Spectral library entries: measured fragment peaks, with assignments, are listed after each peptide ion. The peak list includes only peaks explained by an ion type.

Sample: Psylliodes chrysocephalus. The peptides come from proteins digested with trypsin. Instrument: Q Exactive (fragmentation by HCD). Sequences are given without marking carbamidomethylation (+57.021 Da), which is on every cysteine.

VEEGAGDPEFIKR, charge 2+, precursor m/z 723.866
pico 102.056 intens. 2 <immonium E>
pico 175.119 intens. 23 <y1>
pico 187.072 intens. 2 <EG internal>
pico 201.123 intens. 46 <a2>
pico 229.118 intens. 59 <b2>
pico 233.166 intens. 3 <FI-CO internal>
pico 241.083 intens. 3 <EE-H2O internal>
pico 244.094 intens. 3 <AGD internal>
pico 258.110 intens. 2 <EGA internal>
pico 259.093 intens. 4 <EE internal>
pico 261.160 intens. 3 <FI internal>
pico 298.105 intens. 3 <EEG-H2O internal>
pico 301.115 intens. 3 <GAGD internal>
pico 303.214 intens. 11 <y2>
pico 316.114 intens. 3 <EEG internal>
pico 358.160 intens. 11 <b3>
pico 387.150 intens. 2 <EEGA internal>
pico 390.204 intens. 9 <EFI internal>
pico 395.234 intens. 14 <y6 2+>
pico 415.184 intens. 3 <b4>
pico 416.300 intens. 3 <y3>
pico 486.221 intens. 2 <b5>
pico 545.292 intens. 7 <y10 2+>
pico 563.370 intens. 10 <y4>
pico 600.805 intens. 17 <y11-H2O 2+>
pico 609.811 intens. 25 <y11 2+>
pico 658.273 intens. 9 <b7>
pico 665.331 intens. 8 <y12-H2O 2+>
pico 674.331 intens. 12 <y12 2+>
pico 714.861 intens. 7 <p-H2O 2+>
pico 789.461 intens. 100 <y6>
pico 904.501 intens. 10 <y7>
pico 961.513 intens. 30 <y8>
pico 1032.560 intens. 8 <y9>
pico 1089.563 intens. 26 <y10>
pico 1200.609 intens. 3 <y11-H2O>
pico 1218.612 intens. 26 <y11>
pico 1347.651 intens. 2 <y12>
Estimated confidence: very high, 99%